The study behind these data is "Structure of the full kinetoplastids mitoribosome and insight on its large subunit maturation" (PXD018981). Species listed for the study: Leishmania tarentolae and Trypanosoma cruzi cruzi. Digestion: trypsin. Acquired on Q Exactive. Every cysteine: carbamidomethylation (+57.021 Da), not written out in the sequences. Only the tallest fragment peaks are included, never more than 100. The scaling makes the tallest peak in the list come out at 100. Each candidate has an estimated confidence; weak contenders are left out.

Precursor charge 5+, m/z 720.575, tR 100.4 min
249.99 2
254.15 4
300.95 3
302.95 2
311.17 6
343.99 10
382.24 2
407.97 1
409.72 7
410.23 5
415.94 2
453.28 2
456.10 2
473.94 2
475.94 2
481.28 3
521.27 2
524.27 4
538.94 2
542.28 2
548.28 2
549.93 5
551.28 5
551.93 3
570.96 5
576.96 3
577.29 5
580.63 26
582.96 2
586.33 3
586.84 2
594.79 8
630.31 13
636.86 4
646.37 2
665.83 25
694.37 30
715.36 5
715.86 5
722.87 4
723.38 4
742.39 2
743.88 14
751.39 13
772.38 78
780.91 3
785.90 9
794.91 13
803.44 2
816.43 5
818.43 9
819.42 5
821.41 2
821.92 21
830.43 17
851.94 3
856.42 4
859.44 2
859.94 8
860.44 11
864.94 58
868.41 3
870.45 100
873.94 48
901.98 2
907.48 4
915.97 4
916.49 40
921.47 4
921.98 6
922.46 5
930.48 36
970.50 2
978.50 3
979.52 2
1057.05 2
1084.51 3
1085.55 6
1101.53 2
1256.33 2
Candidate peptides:
* AIFRRPTLSETDGGSASIPVGGVAASPADTSAPMRR (prob. 99%)
Modifications: none; Formula: C152H252N48O51S; Monoisotopic mass: 3597.8322 Da; Intensity explained: 77%; Backbone bonds with an ion: 18 of 35; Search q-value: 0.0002; Order taken from the database: A1-E10, P27-D29, T30-R36
Fragment assignments: 870.45: y18++, 772.38: y16++, 864.94: b17-H2O++, 873.94: b17++, 930.48: b18++, 694.37: b12++, 580.63: y18+++, 665.83: y13++, 821.92: y17++, 830.43: b16++, 743.88: y15++, 630.31: y12++, 751.39: b14++, 794.91: b15++, 818.43: y7, 785.90: b15-H2O++, 594.79: y11++, 409.72: y7++, 921.98: b18-NH3++, 311.17: internal PVGG, 715.86: y14++ isotope, 715.36: y14++, 551.28: y10++, 723.38: b13++ isotope, 921.47: b18-H2O++, 254.15: internal PVG, 722.87: b13++, 636.86: b11++, 586.33: b10++, 481.28: internal PVGGVA, 1084.51: y10-NH3, 1057.05: b21++, 821.41: b16-H2O++, 548.28: y17+++, 1101.53: y10, 742.39: b14-H2O++, 970.50: y20++, 542.28: y4-NH3, 582.96: b17+++